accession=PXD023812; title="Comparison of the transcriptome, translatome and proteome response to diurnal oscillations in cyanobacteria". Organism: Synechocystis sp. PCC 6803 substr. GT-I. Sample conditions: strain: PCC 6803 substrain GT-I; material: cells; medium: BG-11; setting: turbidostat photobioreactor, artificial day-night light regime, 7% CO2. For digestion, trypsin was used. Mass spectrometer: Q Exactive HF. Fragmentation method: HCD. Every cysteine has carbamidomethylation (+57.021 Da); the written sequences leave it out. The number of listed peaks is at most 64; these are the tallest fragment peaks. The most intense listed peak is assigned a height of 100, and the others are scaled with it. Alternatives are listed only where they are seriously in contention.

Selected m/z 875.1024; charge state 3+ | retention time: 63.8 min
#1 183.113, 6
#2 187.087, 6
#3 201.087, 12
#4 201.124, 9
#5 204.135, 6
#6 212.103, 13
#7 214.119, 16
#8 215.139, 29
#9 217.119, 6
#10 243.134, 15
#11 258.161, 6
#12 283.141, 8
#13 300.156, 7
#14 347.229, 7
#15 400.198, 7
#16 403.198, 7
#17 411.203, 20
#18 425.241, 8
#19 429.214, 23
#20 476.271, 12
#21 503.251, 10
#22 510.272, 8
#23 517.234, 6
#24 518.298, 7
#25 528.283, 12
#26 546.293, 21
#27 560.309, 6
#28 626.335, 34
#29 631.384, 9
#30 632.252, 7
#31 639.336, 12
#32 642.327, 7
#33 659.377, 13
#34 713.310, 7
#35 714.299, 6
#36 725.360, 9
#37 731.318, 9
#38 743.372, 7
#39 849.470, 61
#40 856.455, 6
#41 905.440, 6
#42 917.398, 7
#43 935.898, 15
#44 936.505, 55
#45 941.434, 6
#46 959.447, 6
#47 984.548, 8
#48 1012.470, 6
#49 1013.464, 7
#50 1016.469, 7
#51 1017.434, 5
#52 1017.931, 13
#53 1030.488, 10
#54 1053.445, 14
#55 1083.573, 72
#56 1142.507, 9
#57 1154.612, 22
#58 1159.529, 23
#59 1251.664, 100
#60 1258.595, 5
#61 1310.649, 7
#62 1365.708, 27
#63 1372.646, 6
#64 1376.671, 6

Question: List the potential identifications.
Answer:
#1 EIWVNTSEAEVNPAFSPLYELSK, 0.99

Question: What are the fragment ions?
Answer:
  183.113 internal-LS-H2O
  201.087 internal-EA
  201.124 internal-LS
  212.103 internal-NP
  214.119 internal-VN
  215.139 a2
  217.119 y2-NH3
  243.134 b2
  283.141 internal-NPA
  300.156 internal-AEV
  347.229 y3
  400.198 internal-WVN
  403.198 internal-PAFS
  411.203 b3-H2O
  425.241 y7²⁺
  429.214 b3
  476.271 y4
  503.251 internal-PLYE
  510.272 b4-H2O
  528.283 b4
  626.335 y11²⁺
  639.336 y5
  642.327 b5
  725.360 b6-H2O
  743.372 b6
  849.470 y7
  936.505 y8
  941.434 b8-H2O
  959.447 b8
  1012.470 b9-H2O
  1013.464 b9-NH3
  1030.488 b9
  1083.573 y9
  1142.507 b10-NH3
  1154.612 y10
  1159.529 b10
  1251.664 y11
  1258.595 b11
  1365.708 y12
  1372.646 b12

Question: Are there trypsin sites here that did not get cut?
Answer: Zero missed sites.

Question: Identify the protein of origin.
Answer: Monoglucosyldiacylglycerol epimerase (MgdE, P74167), residues 302 to 324.